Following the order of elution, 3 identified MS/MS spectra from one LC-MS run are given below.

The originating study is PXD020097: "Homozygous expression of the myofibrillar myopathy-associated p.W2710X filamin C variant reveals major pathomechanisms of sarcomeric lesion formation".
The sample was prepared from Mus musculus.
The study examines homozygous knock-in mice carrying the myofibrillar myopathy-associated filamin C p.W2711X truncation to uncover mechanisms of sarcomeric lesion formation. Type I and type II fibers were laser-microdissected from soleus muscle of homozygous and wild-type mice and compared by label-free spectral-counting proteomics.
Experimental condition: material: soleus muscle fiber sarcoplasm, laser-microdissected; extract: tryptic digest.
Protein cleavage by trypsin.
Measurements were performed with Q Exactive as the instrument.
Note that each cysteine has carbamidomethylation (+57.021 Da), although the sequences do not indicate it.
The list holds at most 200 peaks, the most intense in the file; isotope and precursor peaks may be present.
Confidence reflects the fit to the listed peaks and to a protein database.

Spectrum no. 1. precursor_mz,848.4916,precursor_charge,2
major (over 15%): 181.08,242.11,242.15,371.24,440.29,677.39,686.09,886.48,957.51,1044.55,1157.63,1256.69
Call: IQVVVLSASGANSVPVR
Confidence: probable
Competing matches: none in contention
Calculated monoisotopic mass: 1694.9679 Da | Share of listed intensity explained: 82% | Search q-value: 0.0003
Peak annotations:
886.48 → y9
1157.63 → y12
242.15 → b2
1044.55 → y11
371.24 → y3
1256.69 → y13
957.51 → y10
440.29 → b4

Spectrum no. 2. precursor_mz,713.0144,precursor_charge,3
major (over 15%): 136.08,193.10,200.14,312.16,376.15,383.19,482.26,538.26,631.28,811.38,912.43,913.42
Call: DPVAVPSAPYDITCLESFR
Confidence: probable
Competing matches: none in contention
Calculated monoisotopic mass: 2136.0198 Da | Share of listed intensity explained: 92% | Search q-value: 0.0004
Peak annotations:
383.19 → b4
912.43 → y7
811.38 → y6
482.26 → b5
376.15 → PYD internal
913.42 → y7 M+1
631.28 → PSAPYD internal
312.16 → b3
538.26 → y4
136.08 → Y immonium

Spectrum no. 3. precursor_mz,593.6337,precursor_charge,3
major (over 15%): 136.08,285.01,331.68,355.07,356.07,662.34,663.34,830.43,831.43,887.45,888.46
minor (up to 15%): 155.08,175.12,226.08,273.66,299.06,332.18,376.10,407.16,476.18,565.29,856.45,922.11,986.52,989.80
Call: (ac)-SNYSVSLVGPAPWGFR
Confidence: probable
Competing matches: none in contention
Calculated monoisotopic mass: 1777.8788 Da | Share of listed intensity explained: 59% | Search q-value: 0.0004
Peak annotations:
887.45 → y8
662.34 → y5
830.43 → y7
331.68 → y5++
663.34 → y5 M+1
831.43 → y7 M+1
888.46 → y8 M+1
136.08 → Y immonium
226.08 → b2-H2O
986.52 → y9
407.16 → b3
565.29 → y4
476.18 → b4-H2O
332.18 → y5++ M+1
155.08 → GP internal
175.12 → y1